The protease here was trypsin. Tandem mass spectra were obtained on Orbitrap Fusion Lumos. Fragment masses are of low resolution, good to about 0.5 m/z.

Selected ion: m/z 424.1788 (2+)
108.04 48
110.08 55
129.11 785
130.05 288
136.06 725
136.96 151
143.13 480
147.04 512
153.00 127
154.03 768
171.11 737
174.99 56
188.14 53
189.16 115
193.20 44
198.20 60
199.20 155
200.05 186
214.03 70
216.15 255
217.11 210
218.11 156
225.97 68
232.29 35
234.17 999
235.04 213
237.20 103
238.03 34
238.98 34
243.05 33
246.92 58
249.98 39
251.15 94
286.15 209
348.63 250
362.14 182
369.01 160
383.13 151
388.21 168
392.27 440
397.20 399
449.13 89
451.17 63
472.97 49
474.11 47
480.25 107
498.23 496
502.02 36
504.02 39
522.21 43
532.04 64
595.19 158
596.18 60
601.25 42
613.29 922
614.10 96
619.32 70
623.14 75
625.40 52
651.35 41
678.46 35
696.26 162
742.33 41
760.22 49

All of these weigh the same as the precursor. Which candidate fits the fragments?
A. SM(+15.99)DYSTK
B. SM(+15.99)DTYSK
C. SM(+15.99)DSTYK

SM(+15.99)DTYSK, listed as B. Series b and y, matched ions: 6 for A, 9 for B and 6 for C.

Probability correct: 99%
Fragment assignments: 147.04 = y1, 234.17 = y2, 397.20 = y3, 498.23 = y4, 613.29 = y5, 760.22 = y6, 235.04 = b2, 451.17 = b4, 129.11 = y1-H2O, 216.15 = y2-H2O, 480.25 = y4-H2O, 742.33 = y6-H2O, 136.06 = imm. Y